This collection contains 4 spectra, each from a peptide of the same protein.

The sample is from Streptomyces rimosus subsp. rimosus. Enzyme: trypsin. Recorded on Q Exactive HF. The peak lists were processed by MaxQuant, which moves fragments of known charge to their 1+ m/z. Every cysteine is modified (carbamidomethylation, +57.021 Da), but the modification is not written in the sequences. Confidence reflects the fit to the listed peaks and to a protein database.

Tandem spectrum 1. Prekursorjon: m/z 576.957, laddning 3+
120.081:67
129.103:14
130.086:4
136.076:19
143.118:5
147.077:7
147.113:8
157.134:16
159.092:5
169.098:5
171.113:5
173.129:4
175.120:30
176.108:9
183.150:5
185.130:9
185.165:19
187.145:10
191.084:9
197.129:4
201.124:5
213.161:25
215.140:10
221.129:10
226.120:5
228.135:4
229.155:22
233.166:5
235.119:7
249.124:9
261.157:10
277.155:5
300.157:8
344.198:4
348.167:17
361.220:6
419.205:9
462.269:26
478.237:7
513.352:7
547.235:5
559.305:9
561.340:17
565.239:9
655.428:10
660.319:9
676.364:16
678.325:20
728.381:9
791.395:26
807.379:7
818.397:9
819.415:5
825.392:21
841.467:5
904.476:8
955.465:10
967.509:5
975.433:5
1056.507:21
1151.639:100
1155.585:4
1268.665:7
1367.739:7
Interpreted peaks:
| m/z | ion |
|---|---|
| 175.12 | y(1) |
| 361.22 | y(3) |
| 462.27 | y(4) |
| 561.34 | y(5) |
| 676.36 | y(6) |
| 791.40 | y(7) |
| 904.48 | y(8) |
| 235.12 | b(2) |
| 565.24 | b(5) |
| 678.33 | b(6) |
| 825.39 | b(7) |
| 344.20 | y(3)-NH3 |
| 547.24 | b(5)-H2O |
| 660.32 | b(6)-H2O |
| 807.38 | b(7)-H2O |
| 120.08 | imm F |
Plausible peptides: {"HPQSDIFLDDVTVSR": "99%"}

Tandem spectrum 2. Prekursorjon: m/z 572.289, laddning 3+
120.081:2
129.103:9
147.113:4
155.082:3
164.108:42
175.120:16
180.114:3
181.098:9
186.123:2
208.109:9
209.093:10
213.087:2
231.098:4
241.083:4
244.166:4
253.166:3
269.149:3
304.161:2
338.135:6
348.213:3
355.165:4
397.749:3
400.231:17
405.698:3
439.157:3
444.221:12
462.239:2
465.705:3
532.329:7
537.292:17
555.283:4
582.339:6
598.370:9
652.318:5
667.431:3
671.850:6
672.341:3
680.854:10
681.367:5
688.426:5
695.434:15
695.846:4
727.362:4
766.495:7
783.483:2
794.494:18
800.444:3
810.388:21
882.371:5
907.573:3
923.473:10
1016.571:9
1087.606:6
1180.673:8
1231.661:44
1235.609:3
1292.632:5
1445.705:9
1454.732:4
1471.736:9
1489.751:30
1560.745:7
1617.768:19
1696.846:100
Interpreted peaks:
| m/z | ion |
|---|---|
| 175.12 | y(1) |
| 532.33 | y(4) |
| 688.43 | y(5) |
| 1016.57 | y(8) |
| 1087.61 | y(9) |
| 1231.66 | y(11) |
| 680.85 | y(12)(2+) |
| 1489.75 | y(13) |
| 355.17 | b(3) |
| 800.44 | y(6)-NH3 |
| 400.23 | y(6)-H2O(2+) |
| 671.85 | y(12)-H2O(2+) |
| 672.34 | y(12)-NH3(2+) |
| 1471.74 | y(13)-H2O |
| 208.11 | b(2)-H2O |
| 209.09 | b(2)-NH3 |
| 338.14 | b(3)-NH3 |
| 120.08 | imm F |
Plausible peptides: {"QPEESGAAQERPLFR": "99%"}

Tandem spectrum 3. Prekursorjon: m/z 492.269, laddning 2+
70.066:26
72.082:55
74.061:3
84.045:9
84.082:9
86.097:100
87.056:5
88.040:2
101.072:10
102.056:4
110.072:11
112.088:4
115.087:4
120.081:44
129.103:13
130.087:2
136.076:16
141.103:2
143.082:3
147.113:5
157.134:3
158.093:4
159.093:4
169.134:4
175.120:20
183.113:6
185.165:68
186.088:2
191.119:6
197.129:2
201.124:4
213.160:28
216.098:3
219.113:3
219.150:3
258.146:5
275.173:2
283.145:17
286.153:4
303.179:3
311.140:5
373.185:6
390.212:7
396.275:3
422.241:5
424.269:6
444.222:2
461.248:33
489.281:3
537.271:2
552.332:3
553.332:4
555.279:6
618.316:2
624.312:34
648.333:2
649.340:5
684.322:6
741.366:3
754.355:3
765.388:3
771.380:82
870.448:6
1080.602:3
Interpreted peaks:
| m/z | ion |
|---|---|
| 175.12 | y(1) |
| 303.18 | y(2) |
| 390.21 | y(3) |
| 461.25 | y(4) |
| 624.31 | y(5) |
| 771.38 | y(6) |
| 870.45 | y(7) |
| 213.16 | b(2) |
| 158.09 | y(1)-NH3 |
| 286.15 | y(2)-NH3 |
| 373.19 | y(3)-NH3 |
| 444.22 | y(4)-NH3 |
| 754.36 | y(6)-NH3 |
| 185.17 | a(2) |
| 216.10 | int SQ |
| 283.15 | int FY-CO |
| 311.14 | int FY |
| 72.08 | imm V |
| 84.05 | imm Q-NH3 |
| 86.10 | imm L/I |
| 101.07 | imm Q |
| 112.09 | imm R-NH3 |
| 120.08 | imm F |
| 136.08 | imm Y |
Plausible peptides: {"LVFYASQR": "99%"}

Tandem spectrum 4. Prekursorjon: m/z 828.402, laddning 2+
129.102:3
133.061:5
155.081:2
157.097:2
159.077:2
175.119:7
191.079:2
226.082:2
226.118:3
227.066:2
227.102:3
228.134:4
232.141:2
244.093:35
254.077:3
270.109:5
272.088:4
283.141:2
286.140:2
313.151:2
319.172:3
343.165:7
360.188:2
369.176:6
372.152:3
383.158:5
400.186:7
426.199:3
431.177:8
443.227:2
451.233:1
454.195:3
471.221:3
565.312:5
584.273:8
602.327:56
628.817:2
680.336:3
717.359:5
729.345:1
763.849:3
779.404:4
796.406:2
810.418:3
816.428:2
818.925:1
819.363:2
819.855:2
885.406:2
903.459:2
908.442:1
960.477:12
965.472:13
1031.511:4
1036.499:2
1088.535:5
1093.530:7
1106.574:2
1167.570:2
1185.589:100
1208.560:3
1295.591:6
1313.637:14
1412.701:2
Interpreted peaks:
| m/z | ion |
|---|---|
| 175.12 | y(1) |
| 232.14 | y(2) |
| 319.17 | y(3) |
| 602.33 | y(6) |
| 717.36 | y(7) |
| 816.43 | y(8) |
| 903.46 | y(9) |
| 960.48 | y(10) |
| 1031.51 | y(11) |
| 1088.54 | y(12) |
| 1185.59 | y(13) |
| 628.82 | y(14)(2+) |
| 1313.64 | y(15) |
| 1412.70 | y(16) |
| 244.09 | b(2) |
| 343.17 | b(3) |
| 400.19 | b(4) |
| 471.22 | b(5) |
| 443.23 | y(9)-H2O(2+) |
| 1167.57 | y(13)-H2O |
| 226.08 | b(2)-H2O |
| 227.07 | b(2)-NH3 |
| 383.16 | b(4)-NH3 |
| 454.20 | b(5)-NH3 |
| 129.10 | int VG-CO |
| 155.08 | int PG |
| 157.10 | int VG |
| 226.12 | int GAP |
| 228.13 | int QV |
| 283.14 | int GAPG |
Plausible peptides: {"DQVGAPGAGSVDPSVSGR": "99%"}

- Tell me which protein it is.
  Glycogen accumulation regulator GarA (garA, A0ABY3ZBN6).

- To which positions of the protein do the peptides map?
  QPEESGAAQERPLFR (28-42), DQVGAPGAGSVDPSVSGR (43-60), HPQSDIFLDDVTVSR (180-194), LVFYASQR (243-250).

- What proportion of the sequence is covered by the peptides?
  The covered part amounts to 56 of 254 residues (22%).